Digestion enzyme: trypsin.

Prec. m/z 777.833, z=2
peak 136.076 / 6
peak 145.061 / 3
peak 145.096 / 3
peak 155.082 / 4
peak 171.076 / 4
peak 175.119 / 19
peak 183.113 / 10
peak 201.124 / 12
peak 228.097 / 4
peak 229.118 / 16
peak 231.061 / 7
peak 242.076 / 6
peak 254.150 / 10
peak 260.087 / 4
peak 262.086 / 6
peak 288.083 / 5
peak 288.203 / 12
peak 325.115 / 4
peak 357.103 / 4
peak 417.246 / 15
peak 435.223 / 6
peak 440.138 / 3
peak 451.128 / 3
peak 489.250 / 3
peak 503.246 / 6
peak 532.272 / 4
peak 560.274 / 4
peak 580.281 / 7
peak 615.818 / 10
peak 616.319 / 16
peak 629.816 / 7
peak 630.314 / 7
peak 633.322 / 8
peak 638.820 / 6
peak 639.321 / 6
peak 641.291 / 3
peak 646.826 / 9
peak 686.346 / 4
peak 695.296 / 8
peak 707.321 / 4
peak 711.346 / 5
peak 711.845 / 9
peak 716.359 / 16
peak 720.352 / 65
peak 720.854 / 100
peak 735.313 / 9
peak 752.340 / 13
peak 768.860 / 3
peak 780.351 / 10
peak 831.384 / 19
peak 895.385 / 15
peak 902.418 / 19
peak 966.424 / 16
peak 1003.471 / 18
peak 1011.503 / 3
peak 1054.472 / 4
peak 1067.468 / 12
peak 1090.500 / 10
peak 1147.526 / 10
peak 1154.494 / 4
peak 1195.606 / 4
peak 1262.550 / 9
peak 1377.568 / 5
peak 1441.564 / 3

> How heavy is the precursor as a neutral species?
1553.651 Da; that is (m/z − 1.00728) times 2.

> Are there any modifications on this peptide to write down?
Yes: oxidation on M9.

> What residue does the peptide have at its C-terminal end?
R = arginine.

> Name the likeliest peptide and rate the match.
LDDGSTADM[Oxidation]TDELR [0.99]

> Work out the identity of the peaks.
175.119  y1
201.124  a2
229.118  b2
242.076  int(DGS-H2O)
260.087  int(DGS)
288.083  int(DDG)
288.203  y2
417.246  y3
532.272  y4
633.322  y5
716.359  y6-CH4SO
780.351  y6
831.384  y7-CH4SO
895.385  y7
902.418  y8-CH4SO
966.424  y8
1003.471  y9-CH4SO
1067.468  y9
1090.500  y10-CH4SO
1147.526  y11-CH4SO
1154.494  y10
1262.550  y12-CH4SO
1441.564  y13